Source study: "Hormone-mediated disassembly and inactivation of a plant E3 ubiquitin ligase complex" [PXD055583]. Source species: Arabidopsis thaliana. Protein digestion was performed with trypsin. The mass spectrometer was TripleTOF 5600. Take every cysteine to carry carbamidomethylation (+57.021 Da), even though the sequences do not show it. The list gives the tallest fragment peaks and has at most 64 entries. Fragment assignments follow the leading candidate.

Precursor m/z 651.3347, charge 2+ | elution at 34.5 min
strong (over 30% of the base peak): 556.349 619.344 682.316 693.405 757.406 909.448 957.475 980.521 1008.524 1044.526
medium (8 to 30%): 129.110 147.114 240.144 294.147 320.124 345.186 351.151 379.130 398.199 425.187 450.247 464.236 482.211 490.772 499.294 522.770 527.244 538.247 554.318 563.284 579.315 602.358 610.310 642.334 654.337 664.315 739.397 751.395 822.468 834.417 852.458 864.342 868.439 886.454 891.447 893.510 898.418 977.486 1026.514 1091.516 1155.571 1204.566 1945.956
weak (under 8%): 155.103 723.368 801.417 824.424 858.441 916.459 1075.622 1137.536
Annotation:
  147.114 y1 +K
  294.147 y2 +M[+15.9949]
  450.247 y4 +GV
  757.406 y7 +HGL
  886.454 y8 +E
  957.475 y9 +A
  1044.526 y10 +S
  522.770 y10 2+
  579.315 y11 2+ +I
  345.186 b4
  682.316 b7 +AEH
  909.448 b10 +GLG
  1008.524 b11 +V
  1155.571 b12 +M[+15.9949]
  556.349 y6-CH4SO
  693.405 y7-CH4SO
  868.439 y8-H2O
  1026.514 y10-H2O
  398.199 b5-H2O
  527.244 b6-H2O
  664.315 b7-H2O
  834.417 b9-H2O
  891.447 b10-H2O
  1137.536 b12-H2O
  980.521 a11
  642.334 p-H2O 2+
Rank 1: GSISAEHGLGVM[+15.9949]K - 99%
PTMs: oxidation on M12
Calculated mass: 1300.6445 Da
Share of listed intensity explained: 55%
Observed mass: 1300.655 Da